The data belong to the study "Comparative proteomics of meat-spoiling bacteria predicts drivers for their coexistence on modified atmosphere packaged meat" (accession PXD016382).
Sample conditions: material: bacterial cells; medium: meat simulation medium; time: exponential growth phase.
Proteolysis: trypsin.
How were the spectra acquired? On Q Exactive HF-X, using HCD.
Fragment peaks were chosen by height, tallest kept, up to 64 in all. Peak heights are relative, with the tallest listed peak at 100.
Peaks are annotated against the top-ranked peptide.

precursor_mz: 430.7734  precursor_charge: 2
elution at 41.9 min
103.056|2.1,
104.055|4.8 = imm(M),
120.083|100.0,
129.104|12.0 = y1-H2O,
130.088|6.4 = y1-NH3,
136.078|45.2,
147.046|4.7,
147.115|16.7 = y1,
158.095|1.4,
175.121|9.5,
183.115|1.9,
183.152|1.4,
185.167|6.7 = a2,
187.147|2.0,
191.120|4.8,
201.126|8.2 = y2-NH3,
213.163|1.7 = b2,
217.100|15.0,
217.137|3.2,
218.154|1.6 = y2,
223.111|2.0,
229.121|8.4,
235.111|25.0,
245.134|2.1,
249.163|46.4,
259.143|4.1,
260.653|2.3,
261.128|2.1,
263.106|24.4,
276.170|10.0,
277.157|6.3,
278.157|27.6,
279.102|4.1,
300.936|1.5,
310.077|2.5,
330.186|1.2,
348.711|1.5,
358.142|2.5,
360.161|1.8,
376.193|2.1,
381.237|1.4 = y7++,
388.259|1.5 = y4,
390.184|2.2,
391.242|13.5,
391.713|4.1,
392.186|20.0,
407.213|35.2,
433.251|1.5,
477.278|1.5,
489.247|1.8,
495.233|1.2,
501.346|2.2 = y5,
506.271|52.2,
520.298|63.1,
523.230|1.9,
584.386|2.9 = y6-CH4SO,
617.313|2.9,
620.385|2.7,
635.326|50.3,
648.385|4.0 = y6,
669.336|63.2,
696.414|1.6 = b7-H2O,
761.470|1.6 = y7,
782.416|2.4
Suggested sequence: VLM[+15.9949]LAVAK (90%)
Formula: C39H73N9O10S; Monoisotopic mass: 859.5201 Da; Precursor mass error: +14.1 ppm; Explained intensity: 10%; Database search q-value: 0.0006; Source protein: Cation-translocating P-type ATPase (RAK27_03330, A0AAW9JVL0); Location: 409-416; Taxon: Carnobacterium maltaromaticum; Neutral mass: 859.532 Da; Order not fixed by the main ion series: A5-V6